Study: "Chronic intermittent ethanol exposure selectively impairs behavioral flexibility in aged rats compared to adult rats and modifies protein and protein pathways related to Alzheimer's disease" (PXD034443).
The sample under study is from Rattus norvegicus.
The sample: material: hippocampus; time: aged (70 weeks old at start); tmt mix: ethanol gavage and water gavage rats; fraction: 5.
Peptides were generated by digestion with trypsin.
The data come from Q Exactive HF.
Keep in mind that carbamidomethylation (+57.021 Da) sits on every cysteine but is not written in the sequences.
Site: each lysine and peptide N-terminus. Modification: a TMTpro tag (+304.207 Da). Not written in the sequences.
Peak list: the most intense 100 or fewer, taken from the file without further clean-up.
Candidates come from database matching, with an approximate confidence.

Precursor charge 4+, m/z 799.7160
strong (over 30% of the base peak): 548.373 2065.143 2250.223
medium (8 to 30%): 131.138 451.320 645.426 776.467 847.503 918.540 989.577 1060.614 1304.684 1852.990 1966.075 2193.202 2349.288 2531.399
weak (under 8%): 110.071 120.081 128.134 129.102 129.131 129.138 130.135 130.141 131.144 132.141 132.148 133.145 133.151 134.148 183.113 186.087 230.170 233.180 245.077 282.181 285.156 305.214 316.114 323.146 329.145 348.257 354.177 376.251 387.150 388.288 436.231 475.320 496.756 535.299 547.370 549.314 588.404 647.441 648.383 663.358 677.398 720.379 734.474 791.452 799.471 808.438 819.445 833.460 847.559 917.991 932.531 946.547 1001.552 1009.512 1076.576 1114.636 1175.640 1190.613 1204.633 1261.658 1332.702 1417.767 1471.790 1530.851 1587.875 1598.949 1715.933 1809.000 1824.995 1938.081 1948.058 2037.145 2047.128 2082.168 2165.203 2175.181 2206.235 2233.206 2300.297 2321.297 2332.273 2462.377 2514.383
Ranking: {"AVLGMAAAADELLGQHLVQGVISVPK": "secure, 99%"}
Mods: only the fixed ones
Elemental formula: C131[13C]14H245N33[15N]4O40S
Calculated mass: 3194.8346 Da
Explained intensity: 87%
Backbone bonds with an ion: 25 of 25
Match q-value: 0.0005
Residues whose order the peaks leave open: none
Assignments: 110.07 -> immonium H, 128.13 -> reporter, 129.13 -> reporter, 129.14 -> reporter, 130.14 -> reporter, 130.14 -> reporter, 131.14 -> reporter, 131.14 -> reporter, 132.14 -> reporter, 132.15 -> reporter, 133.15 -> reporter, 133.15 -> reporter, 134.15 -> reporter, 186.09 -> internal GQ, 245.08 -> internal DE, 285.16 -> internal VQG, 305.21 -> tag ion, 316.11 -> internal ADE, 323.15 -> internal GQH, 329.15 -> internal AAAD, 348.26 -> a1, 376.25 -> b1, 387.15 -> internal AADE, 436.23 -> internal LGQH, 451.32 -> y1, 475.32 -> b2, 548.37 -> y2, 588.40 -> b3, 645.43 -> b4, 647.44 -> y3, 734.47 -> y4, 776.47 -> b5, 847.50 -> b6, 847.56 -> y5, 917.99 -> b16-H2O^2+, 918.54 -> b7, 989.58 -> b8, 1060.61 -> b9, 1175.64 -> b10, 1304.68 -> b11, 1417.77 -> b12, 1530.85 -> b13, 1587.88 -> b14, 1715.93 -> b15, 1825.00 -> a16, 1852.99 -> b16, 1938.08 -> a17, 1948.06 -> b17-H2O, 1966.08 -> b17, 2037.15 -> a18, 2047.13 -> b18-H2O, 2065.14 -> b18, 2165.20 -> a19, 2175.18 -> b19-H2O, 2193.20 -> b19, 2250.22 -> b20, 2321.30 -> a21, 2332.27 -> b21-NH3, 2349.29 -> b21, 2462.38 -> b22, 2531.40 -> b23-H2O